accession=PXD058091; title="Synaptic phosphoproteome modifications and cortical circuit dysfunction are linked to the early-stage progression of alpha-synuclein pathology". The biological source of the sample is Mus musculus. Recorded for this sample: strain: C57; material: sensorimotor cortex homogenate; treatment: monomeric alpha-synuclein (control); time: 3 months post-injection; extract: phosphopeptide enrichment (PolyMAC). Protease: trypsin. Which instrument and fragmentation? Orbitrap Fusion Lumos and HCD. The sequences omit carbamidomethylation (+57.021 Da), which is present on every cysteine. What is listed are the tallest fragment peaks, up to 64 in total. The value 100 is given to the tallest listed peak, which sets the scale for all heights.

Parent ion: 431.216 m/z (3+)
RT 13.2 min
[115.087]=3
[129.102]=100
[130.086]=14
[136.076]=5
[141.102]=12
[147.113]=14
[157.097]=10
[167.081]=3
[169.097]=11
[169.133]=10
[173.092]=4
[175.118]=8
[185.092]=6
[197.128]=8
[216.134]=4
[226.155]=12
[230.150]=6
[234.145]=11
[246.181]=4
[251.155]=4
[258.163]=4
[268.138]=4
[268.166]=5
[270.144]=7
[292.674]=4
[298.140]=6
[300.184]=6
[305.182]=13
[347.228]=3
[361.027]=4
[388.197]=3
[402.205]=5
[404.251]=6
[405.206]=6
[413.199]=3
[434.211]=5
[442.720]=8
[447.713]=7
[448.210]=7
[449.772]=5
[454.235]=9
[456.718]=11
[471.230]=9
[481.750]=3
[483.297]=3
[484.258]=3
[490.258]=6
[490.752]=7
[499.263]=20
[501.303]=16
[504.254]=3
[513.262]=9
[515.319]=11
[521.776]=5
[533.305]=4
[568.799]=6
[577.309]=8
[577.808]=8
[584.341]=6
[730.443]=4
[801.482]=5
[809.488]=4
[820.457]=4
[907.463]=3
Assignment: SPAEPKS(ph)PATVK
Estimated confidence: confident, 99%
Modified residues: phosphorylation on S7
Calculated mass: 1290.6221 Da
Share of listed intensity explained: 38%
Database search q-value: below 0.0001
Fragment annotation:
[115.087]=3 "?"
[129.102]=100 "y_1-H2O"
[130.086]=14 "y_1-NH3"
[136.076]=5 "?"
[141.102]=12 "?"
[147.113]=14 "y_1"
[157.097]=10 "a_2"
[167.081]=3 "b_2-H2O"
[169.097]=11 "?"
[169.133]=10 "?"
[173.092]=4 "?"
[175.118]=8 "?"
[185.092]=6 "b_2"
[197.128]=8 "?"
[216.134]=4 "?"
[226.155]=12 "?"
[230.150]=6 "?"
[234.145]=11 "?"
[246.181]=4 "y_2"
[251.155]=4 "?"
[258.163]=4 "y_5++"
[268.138]=4 "?"
[268.166]=5 "?"
[270.144]=7 "?"
[292.674]=4 "y_6-H3PO4++"
[298.140]=6 "?"
[300.184]=6 "?"
[305.182]=13 "?"
[347.228]=3 "y_3"
[361.027]=4 "?"
[388.197]=3 "?"
[402.205]=5 "y_11+++"
[404.251]=6 "?"
[405.206]=6 "?"
[413.199]=3 "?"
[434.211]=5 "?"
[442.720]=8 "?"
[447.713]=7 "?"
[448.210]=7 "?"
[449.772]=5 "?"
[454.235]=9 "y_8++"
[456.718]=11 "?"
[471.230]=9 "?"
[481.750]=3 "?"
[483.297]=3 "?"
[484.258]=3 "?"
[490.258]=6 "?"
[490.752]=7 "?"
[499.263]=20 "?"
[501.303]=16 "?"
[504.254]=3 "?"
[513.262]=9 "?"
[515.319]=11 "y_5"
[521.776]=5 "?"
[533.305]=4 "?"
[568.799]=6 "?"
[577.309]=8 "?"
[577.808]=8 "?"
[584.341]=6 "y_6-H3PO4"
[730.443]=4 "?"
[801.482]=5 "?"
[809.488]=4 "y_8-H3PO4"
[820.457]=4 "?"
[907.463]=3 "y_8"